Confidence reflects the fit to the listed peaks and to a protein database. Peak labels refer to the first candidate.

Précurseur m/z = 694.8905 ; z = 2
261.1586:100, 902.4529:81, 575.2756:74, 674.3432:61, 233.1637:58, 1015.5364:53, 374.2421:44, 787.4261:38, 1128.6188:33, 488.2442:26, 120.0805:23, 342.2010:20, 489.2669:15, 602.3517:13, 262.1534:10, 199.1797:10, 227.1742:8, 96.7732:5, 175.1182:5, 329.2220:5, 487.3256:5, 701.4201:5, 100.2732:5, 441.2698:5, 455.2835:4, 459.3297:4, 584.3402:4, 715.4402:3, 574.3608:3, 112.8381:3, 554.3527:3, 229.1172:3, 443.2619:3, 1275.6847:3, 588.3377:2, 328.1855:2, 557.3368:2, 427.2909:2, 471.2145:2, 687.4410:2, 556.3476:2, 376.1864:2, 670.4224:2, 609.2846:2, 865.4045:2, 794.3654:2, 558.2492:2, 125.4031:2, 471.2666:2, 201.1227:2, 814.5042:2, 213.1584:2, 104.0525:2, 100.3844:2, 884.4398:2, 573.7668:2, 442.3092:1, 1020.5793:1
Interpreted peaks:
  120.0805 immonium F
  175.1182 y1
  199.1797 int(LL-28)
  201.1227 int(LD-28)
  213.1584 int(LV)
  227.1742 int(LL)
  229.1172 int(LD)
  233.1637 a2
  261.1586 b2
  328.1855 int(DLV)
  342.2010 int(LLD)
  374.2421 b3
  441.2698 int(LDLV)
  455.2835 int(LLDL)
  459.3297 a4
  471.2145 y4-17
  487.3256 b4
  488.2442 y4
  489.2669 int(FLLD)
  558.2492 y5-17
  574.3608 a5
  575.2756 y5
  584.3402 b5-18
  602.3517 b5
  674.3432 y6
  687.4410 a6
  715.4402 b6
  787.4261 y7
  814.5042 b7
  884.4398 y8-18
  902.4529 y8
  1015.5364 y9
  1128.6188 y10
  1275.6847 y11
Candidate sequences:
* LFLLDLVSPESR	99%
Mods: none
Matched intensity: 91%
Bonds covered: 9 of 11
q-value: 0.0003
Precursor neutral mass: 1387.766 Da
Residues the ladder does not order: P9-S11

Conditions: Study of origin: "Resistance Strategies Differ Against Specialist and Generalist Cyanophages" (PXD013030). Recorded for this sample: organism: Synechococcus; treatment: cyanophage infection. Proteolysis was carried out with trypsin. Spectra were recorded on Q Exactive using HCD fragmentation.